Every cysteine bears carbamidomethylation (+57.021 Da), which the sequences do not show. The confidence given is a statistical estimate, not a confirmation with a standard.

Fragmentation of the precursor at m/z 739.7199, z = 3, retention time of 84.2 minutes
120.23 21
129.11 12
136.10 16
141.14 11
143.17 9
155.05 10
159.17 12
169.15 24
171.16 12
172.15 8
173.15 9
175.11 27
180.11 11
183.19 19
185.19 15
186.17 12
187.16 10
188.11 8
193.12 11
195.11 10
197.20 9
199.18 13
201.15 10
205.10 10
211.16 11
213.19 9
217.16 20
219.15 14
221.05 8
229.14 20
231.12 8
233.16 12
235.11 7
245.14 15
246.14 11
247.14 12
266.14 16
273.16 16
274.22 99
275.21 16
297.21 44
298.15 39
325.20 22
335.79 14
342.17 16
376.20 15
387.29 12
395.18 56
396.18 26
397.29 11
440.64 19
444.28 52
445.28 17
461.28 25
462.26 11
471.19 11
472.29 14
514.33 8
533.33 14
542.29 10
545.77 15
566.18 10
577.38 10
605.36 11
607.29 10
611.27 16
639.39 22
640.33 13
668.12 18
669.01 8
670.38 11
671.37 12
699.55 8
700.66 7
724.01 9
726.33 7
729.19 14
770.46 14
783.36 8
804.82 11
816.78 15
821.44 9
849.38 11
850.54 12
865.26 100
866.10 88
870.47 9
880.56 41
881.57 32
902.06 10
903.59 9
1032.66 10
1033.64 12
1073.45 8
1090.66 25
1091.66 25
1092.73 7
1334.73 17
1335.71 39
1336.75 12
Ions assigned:
| m/z | ion |
|---|---|
| 175.11 | y1 |
| 274.22 | y2 |
| 533.33 | y5 |
| 670.38 | y6 |
| 783.36 | y7 |
| 880.56 | y8 |
| 1090.66 | y10 |
| 545.77 | y10(2+) |
| 1334.73 | y12 |
| 668.12 | y12(2+) |
| 816.78 | y15(2+) |
| 865.26 | y16(2+) |
| 205.10 | b2 |
| 376.20 | b4 |
| 471.19 | b5-18 |
| 472.29 | b5-17 |
| 726.33 | a8 |
Shortlist:
  FGNGLPPAEPFPLPIHSGDVR - confident
Modifications: none | Molecular formula: C103H153N27O28 | Monoisotopic mass: 2216.1378 Da | Error: +0.0 ppm | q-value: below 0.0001 | Organism: Mycolicibacterium smegmatis | Precursor neutral mass: 2216.138 Da | Residues the ladder does not order: F1-G2, N3-G4, P7-E9, P10-F11, P12-L13, S17-D19

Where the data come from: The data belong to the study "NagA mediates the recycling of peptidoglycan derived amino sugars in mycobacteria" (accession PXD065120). Biological source: Mycolicibacterium smegmatis. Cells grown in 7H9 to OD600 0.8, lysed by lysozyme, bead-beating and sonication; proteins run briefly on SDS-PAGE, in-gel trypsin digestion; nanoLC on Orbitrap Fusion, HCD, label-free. Recorded for this sample: material: whole cells; medium: Middlebrook 7H9; time: mid-exponential phase (OD600 0.8); genotype: wild type. Proteolysis was carried out with trypsin. These spectra were measured on Orbitrap Fusion. Fragments were measured at unit resolution, so match them within 0.5 m/z.